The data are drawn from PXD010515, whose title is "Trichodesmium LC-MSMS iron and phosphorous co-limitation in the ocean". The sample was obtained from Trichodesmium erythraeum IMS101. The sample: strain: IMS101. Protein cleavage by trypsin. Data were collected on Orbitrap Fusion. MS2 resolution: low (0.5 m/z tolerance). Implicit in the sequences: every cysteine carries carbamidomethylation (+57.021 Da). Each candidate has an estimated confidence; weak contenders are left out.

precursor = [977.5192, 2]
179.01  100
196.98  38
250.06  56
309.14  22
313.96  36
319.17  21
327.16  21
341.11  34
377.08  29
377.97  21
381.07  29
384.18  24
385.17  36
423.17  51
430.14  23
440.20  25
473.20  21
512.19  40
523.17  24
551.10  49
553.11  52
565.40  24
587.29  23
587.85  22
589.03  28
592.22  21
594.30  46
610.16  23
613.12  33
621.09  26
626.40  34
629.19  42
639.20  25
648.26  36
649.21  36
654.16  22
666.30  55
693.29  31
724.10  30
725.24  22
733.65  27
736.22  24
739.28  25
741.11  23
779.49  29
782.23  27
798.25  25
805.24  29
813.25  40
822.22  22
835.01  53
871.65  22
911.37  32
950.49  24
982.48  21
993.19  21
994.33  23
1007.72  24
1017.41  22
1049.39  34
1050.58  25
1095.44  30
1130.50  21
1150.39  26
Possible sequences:
1. NEPVLIIGGGVLSDVAGLAC: 0.90
Modified residues: only the fixed ones
Monoisotopic mass: 1953.0241 Da
Bonds covered: 8 of 19
Source protein: 3-dehydroquinate synthase (Tery_2977, Q110D9)
Species: Trichodesmium erythraeum
Neutral mass: 1953.024 Da
Order taken from the database: N1-P3, V11-L18
Peaks accounted for: 179.01 [y1], 250.06 [y2], 341.11 [b3], 440.20 [b4], 553.11 [b5], 666.30 [b6], 779.49 [b7], 950.49 [b10], 473.20 [y5-H2O], 423.17 [b4-NH3], 648.26 [b6-H2O], 649.21 [b6-NH3]